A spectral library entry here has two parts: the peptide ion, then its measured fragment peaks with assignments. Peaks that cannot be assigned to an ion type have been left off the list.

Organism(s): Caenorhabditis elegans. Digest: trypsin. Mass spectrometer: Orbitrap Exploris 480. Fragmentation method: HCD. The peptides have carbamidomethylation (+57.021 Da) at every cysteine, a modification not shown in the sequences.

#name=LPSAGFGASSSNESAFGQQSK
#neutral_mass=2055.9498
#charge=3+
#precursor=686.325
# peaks
120.080 55% = immonium F,
129.102 21% = y1-H2O+,
130.086 9% = y1-NH3+,
131.081 8% = int(SA-CO),
147.112 17% = y1+,
159.076 8% = int(SA),
183.148 10% = a2+,
202.082 8% = int(SN),
211.143 8% = b2+,
216.096 7% = int(QS),
226.081 10% = int(NE-H2O),
234.143 16% = y2+,
244.092 13% = int(NE),
333.156 7% = int(FGQ),
344.191 7% = y3-H2O+,
345.175 9% = y3-NH3+,
347.679 15% = y6++,
362.203 15% = y3+,
473.231 12% = y4-NH3+,
490.259 9% = y4+,
530.255 12% = y5-NH3+,
547.283 91% = y5+,
573.299 12% = b6+,
677.325 7% = y6-NH3+,
694.348 100% = y6+,
701.358 28% = b8+,
765.387 53% = y7+,
770.380 18% = b9-H2O+,
788.390 13% = b9+,
852.417 75% = y8+,
857.409 25% = b10-H2O+,
875.421 7% = b10+,
944.440 22% = b11-H2O+,
962.456 13% = b11+,
963.446 12% = y9-H2O+,
981.454 18% = y9+,
1076.487 19% = b12+,
1095.499 10% = y10+
Posterior probability: 99%

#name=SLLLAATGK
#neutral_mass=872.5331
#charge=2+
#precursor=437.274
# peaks
129.102 5% = y1-H2O+,
147.112 4% = y1+,
157.133 3% = int(LA-CO),
173.127 100% = a2+,
185.128 2% = int(LA),
199.179 18% = int(LL-CO),
201.122 41% = b2+,
204.134 6% = y2+,
227.175 6% = int(LL),
256.166 2% = int(LAA),
305.180 9% = y3+,
314.206 7% = b3+,
357.212 2% = int(LAAT),
376.217 7% = y4+,
429.238 2% = y5-H2O+,
430.227 4% = y5-NH3+,
447.254 22% = y5+,
560.334 30% = y6+,
673.416 40% = y7+
Posterior probability: 99%

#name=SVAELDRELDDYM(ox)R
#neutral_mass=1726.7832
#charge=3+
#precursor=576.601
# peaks
136.075 17% = immonium Y,
159.112 100% = a2+,
173.091 2% = int(AE-CO),
175.118 6% = y1+,
187.106 28% = b2+,
201.086 4% = int(AE),
258.144 3% = b3+,
421.216 6% = y3-CH4SO+,
485.214 6% = y3+,
557.249 5% = y8++,
582.765 3% = y9-CH4SO++,
600.240 3% = y4+,
614.768 3% = y9++,
639.308 8% = y10-CH4SO++,
671.305 8% = y10++,
671.807 9% = y10++ 13C,
739.345 69% = y12-CH4SO++,
762.339 3% = y12-H2O++,
771.344 58% = y12++
Posterior probability: 99%

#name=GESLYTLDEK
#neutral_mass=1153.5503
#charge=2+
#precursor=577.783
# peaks
129.101 12% = y1-H2O+,
130.086 10% = y1-NH3+,
136.075 64% = immonium Y,
147.112 16% = y1+,
159.076 60% = a2+,
173.128 39% = int(SL-CO),
187.071 50% = b2+,
187.143 22% = int(TL-CO),
201.123 17% = int(SL),
215.139 11% = int(TL),
256.092 30% = b3-H2O+,
258.145 8% = y2-H2O+,
265.118 6% = int(YT),
274.101 27% = b3+,
276.155 26% = y2+,
373.168 8% = y3-H2O+,
391.182 19% = y3+,
504.262 20% = y4+,
605.312 48% = y5+,
768.373 100% = y6+,
881.457 16% = y7+,
968.489 45% = y8+
Posterior probability: 99%